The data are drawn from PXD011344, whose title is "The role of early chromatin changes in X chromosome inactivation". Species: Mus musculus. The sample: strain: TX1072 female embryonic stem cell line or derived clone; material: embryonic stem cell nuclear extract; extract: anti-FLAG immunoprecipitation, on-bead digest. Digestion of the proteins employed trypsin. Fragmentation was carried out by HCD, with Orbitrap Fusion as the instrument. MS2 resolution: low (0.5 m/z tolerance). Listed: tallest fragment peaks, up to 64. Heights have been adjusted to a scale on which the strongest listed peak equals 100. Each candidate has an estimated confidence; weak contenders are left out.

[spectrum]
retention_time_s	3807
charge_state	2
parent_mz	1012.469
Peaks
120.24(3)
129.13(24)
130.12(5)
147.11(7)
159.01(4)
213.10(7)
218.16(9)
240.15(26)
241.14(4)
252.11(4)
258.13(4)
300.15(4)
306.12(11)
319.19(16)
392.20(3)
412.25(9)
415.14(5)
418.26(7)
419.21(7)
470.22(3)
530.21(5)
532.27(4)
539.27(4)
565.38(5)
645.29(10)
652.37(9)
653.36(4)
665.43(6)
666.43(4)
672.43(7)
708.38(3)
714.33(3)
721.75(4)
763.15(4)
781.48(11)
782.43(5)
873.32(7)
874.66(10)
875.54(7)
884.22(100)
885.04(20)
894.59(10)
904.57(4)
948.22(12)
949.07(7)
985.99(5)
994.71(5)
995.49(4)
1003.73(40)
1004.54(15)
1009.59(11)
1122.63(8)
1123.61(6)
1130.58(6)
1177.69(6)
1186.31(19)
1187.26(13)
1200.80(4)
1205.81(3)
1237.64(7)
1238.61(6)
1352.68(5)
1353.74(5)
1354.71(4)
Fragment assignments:
884.22 → y16++
1003.73 → precursor-H2O++
240.15 → b2-H2O
129.13 → y1-H2O
319.19 → y3
948.22 → y17++
1009.59 → y9
781.48 → y7
894.59 → y8
218.16 → y2
652.37 → y6
1122.63 → y10
672.43 → b6
147.11 → y1
1237.64 → y11
418.26 → y4
1123.61 → y10 isotope
1130.58 → b10
1238.61 → y11 isotope
782.43 → y7 isotope
1352.68 → y12
565.38 → y5
653.36 → y6 isotope
539.27 → b5-H2O
258.13 → b2
470.22 → b4
120.24 → F immonium
Top hit: EKPDSDDDLDIESFVTAK (99%)
Modifications: none; Monoisotopic mass: 2022.9270 Da; Explained intensity: 59%; Backbone bonds with an ion: 15 of 17; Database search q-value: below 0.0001; Neutral mass: 2022.923 Da